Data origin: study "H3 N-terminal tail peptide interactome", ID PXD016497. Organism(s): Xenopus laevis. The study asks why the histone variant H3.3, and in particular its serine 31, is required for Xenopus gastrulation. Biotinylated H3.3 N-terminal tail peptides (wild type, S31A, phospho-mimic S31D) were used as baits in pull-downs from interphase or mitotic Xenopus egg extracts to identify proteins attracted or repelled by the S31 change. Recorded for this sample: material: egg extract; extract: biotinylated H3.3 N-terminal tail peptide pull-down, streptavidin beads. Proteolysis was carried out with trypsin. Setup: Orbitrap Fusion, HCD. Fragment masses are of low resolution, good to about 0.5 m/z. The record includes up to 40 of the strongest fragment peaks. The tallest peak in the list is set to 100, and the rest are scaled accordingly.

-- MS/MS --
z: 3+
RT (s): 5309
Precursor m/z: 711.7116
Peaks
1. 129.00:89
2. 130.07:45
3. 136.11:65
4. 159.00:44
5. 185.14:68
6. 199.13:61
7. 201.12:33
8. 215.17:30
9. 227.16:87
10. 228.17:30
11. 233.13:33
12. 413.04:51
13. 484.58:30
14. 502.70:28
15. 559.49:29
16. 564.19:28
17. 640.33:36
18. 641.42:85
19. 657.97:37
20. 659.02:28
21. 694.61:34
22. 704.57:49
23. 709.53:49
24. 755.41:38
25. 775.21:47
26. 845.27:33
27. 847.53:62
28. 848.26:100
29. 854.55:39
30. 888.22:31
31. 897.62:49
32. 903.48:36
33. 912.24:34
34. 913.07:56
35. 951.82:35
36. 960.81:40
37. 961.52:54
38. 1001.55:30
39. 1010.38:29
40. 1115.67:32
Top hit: IVPEWTEYDTEIRQLLK (confidence 90%)
Modifications: none
Elemental formula: C98H153N23O30
Matched intensity: 34%
Source protein: UDP-glucose ceramide glucosyltransferase-like 1 (XELAEV_18015664mg, A0A974DKY6)
Taxon: Xenopus laevis
Residues whose order the peaks leave open: W5-T6, D9-K17
Interpreted peaks: 1115.67 (y9), 640.33 (y10++ +Y), 704.57 (y11++ +E), 848.26 (y13++ +WT), 912.24 (y14++ +E), 960.81 (y15++ +P), 1010.38 (y16++ +V), 129.00 (y1-H2O), 1001.55 (y16-H2O++), 185.14 (a2), 136.11 (imm(Y)), 159.00 (imm(W))